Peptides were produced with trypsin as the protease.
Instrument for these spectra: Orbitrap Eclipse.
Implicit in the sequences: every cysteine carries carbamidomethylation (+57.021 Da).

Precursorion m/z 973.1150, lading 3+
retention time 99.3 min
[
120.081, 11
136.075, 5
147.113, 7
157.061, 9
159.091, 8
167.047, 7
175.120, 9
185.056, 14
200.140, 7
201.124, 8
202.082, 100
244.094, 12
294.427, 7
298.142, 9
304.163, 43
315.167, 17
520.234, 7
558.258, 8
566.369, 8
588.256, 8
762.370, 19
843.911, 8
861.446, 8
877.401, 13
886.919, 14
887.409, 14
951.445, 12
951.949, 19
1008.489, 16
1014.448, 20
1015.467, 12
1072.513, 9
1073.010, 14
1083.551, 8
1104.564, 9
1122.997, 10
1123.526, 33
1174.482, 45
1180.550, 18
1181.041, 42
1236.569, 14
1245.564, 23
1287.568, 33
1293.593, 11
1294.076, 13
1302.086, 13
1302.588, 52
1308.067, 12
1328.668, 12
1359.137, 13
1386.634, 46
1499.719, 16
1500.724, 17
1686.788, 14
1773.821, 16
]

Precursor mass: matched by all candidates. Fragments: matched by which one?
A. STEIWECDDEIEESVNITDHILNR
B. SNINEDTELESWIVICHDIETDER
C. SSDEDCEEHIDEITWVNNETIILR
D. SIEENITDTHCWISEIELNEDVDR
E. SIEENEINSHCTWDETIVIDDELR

SNINEDTELESWIVICHDIETDER, candidate B.

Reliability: secure, 99%
Peak annotations: y_1 = 175.120, y_2 = 304.163, y_4 = 520.234, y_6 = 762.370, y_7 = 877.401, y_8 = 1014.448, y_9 = 1174.482, y_10 = 1287.568, y_11 = 1386.634, y_12 = 1499.719, y_14 2+ = 886.919, y_15 2+ = 951.445, y_17 2+ = 1072.513, y_19 2+ = 1180.550, y_21 2+ = 1302.086, b_2 = 202.082, b_3 = 315.167, b_5 = 558.258, y_20-NH3 2+ = 1236.569, y_21-NH3 2+ = 1293.593, b_2-NH3 = 185.056, b_3-NH3 = 298.142, internal-NE = 244.094, immonium W = 159.091, y_15 2+ M+1 = 951.949, y_17 2+ M+1 = 1073.010, y_12 M+1 = 1500.724